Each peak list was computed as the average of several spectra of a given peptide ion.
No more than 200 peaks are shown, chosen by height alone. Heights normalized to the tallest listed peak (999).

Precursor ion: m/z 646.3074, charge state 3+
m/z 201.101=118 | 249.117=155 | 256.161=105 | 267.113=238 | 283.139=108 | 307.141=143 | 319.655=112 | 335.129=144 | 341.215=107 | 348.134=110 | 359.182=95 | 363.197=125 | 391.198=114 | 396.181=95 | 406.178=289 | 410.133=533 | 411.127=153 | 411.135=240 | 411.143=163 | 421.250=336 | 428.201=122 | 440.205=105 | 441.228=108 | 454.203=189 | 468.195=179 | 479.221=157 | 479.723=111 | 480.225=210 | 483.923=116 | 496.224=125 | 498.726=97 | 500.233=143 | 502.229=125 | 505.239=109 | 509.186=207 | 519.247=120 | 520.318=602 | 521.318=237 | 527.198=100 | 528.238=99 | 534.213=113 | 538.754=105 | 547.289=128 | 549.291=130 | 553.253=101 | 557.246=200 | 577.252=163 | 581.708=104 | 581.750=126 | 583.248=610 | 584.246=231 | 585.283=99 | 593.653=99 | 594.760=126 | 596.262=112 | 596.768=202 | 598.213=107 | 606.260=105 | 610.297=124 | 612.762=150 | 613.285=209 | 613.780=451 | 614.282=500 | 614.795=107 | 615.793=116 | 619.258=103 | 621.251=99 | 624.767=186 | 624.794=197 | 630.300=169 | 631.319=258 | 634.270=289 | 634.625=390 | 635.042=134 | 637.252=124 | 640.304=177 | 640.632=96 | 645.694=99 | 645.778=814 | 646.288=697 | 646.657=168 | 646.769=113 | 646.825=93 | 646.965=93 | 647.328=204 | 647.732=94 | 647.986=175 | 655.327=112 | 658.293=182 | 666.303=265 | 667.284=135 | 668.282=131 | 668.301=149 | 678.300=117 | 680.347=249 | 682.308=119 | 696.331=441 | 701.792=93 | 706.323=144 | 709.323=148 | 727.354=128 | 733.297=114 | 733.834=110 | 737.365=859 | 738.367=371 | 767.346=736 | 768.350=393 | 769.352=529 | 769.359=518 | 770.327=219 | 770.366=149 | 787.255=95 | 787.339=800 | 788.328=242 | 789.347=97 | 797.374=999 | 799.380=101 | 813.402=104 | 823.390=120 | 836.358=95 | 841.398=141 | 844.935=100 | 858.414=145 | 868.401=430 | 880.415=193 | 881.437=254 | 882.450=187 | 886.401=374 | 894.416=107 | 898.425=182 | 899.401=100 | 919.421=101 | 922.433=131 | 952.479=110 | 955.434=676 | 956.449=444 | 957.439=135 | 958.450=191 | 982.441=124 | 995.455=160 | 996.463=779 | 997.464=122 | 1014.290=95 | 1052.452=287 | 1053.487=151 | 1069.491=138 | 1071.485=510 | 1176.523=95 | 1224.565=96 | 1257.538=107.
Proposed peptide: AHVLVC[Carbamidomethyl]GMNGTTIEFC[Carbamidomethyl]K
Estimated probability: 0.99
Modifications: carbamidomethylation on C6 and carbamidomethylation on C16 | Elemental formula: C82H133N23O25S3 | Calculated monoisotopic mass: 1935.9005 Da | Intensity explained: 27% | Cleavages seen: 12 of 16 | Residues the ladder does not order: A1-L4, C16-K17
Peak annotations: y2 +C[Carbamidomethyl]K at 307.141, y3 +F at 454.203, y4 +E at 583.248, y5 +I at 696.331, y6 +T at 797.374, y7 +T at 898.425, y8 +G at 955.434, y9 +N at 1069.491, y11 +GM at 1257.538, b4 at 421.250, b5 +V at 520.318, b6 +C[Carbamidomethyl] at 680.347, b7 +G at 737.365, b8 +M at 868.401, b9 +N at 982.441, y7-H2O at 880.415, y9-NH3 at 1052.452, b12-NH3²⁺ at 612.762, b14-NH3²⁺ at 733.834, precursor-H2O³⁺ at 640.304, b5 13C at 521.318, y4 13C at 584.246, precursor-H2O³⁺ 13C at 640.632, b7 13C at 738.367, y8 13C at 956.449, y8 13C2 at 957.439

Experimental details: The sample comes from Zea mays. Ions fragmented via CID.